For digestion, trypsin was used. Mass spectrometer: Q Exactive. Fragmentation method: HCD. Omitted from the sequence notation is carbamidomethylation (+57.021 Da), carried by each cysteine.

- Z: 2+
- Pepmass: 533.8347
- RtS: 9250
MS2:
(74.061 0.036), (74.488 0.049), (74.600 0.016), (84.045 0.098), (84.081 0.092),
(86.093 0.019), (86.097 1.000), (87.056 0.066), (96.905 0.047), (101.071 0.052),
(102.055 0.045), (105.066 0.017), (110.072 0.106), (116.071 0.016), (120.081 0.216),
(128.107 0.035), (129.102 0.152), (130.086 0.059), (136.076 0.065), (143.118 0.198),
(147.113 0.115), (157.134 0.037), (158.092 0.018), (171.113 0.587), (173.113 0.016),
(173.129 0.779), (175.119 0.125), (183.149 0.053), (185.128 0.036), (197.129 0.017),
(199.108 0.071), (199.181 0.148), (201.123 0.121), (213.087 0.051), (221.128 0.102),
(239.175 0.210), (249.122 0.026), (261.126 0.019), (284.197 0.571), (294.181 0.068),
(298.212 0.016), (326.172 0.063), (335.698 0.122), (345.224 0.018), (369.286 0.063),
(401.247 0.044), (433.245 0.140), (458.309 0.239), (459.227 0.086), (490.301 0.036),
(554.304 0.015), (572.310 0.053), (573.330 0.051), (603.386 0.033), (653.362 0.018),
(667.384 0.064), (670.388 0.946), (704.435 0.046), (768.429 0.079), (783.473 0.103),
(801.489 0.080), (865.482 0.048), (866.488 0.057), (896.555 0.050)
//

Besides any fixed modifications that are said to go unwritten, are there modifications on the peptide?
No modifications to list.

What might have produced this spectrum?
VALIPDIVAR - 0.99

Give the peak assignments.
{"86.10": "imm(L/I)", "670.39": "y6", "171.11": "b2", "284.20": "b3", "458.31": "y4", "143.12": "a2", "175.12": "y1", "335.70": "y6 2+", "783.47": "y7", "326.17": "int IPD", "213.09": "int PD", "573.33": "y5", "896.56": "y8", "704.44": "b7-H2O", "157.13": "int AL-CO", "185.13": "int AL", "345.22": "y3", "158.09": "y1-NH3", "653.36": "y6-NH3", "298.21": "int ALI"}
Apparently also in the isolation window: SIPTLM[Oxidation]IFK, 2+, precursor 533.30. Ions: y1 147.11, b2 201.12, y2 294.18, y4 554.30, y5 667.38, y6 768.43, y7 865.48